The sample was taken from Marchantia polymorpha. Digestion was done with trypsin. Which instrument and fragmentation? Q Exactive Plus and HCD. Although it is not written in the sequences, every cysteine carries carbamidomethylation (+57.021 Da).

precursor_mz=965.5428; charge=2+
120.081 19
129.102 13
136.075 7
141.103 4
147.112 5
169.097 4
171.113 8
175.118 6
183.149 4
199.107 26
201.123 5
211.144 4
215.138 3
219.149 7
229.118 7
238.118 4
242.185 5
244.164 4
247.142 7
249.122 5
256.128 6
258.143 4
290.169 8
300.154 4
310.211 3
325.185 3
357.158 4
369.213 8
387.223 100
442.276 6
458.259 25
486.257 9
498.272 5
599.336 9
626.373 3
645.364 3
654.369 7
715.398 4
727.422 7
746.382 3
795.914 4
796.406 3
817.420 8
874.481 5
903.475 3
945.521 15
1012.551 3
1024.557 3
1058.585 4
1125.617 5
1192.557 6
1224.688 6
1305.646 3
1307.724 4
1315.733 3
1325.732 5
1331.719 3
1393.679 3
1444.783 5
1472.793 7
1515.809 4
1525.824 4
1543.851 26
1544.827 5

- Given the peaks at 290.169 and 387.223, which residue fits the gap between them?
  The gap comes to 97.054. The residue that fits is proline (P), residue mass 97.053.

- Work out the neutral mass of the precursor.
  1929.071 Da, which is the difference m/z − 1.00728 multiplied by 2.

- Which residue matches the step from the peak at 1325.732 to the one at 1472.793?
  The interval measures 147.061 and matches phenylalanine (F), residue mass 147.068.

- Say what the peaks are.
    290.169 y3
  387.223 y4
  458.259 y5
  1331.719 y13
  229.118 b2
  486.257 b5
  599.336 b6
  727.422 b7
  1012.551 b10
  1125.617 b11
  1224.688 b12
  1325.732 b13
  1472.793 b14
  1543.851 b15
  171.113 y2-H2O
  369.213 y4-H2O
  498.272 b10-NH3^2+
  1307.724 b13-H2O
  654.369 b13-H2O^2+
  1525.824 b15-H2O
  201.123 a2
  141.103 int(AP-CO)
  169.097 int(AP)
  199.107 int(PT)
  238.118 int(PTG-H2O)
  242.185 int(IK)
  249.122 int(TF)
  256.128 int(PTG)
  258.143 int(TGV)
  120.081 imm F

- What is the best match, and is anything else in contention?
  * VETGVIKPGMLVTFAPTGL (confidence 0.99)

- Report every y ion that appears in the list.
  y3, y4, y5 and y13.

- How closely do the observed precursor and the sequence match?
  Calc. m/z 965.5395, error +3.4 ppm.

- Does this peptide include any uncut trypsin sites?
  None present.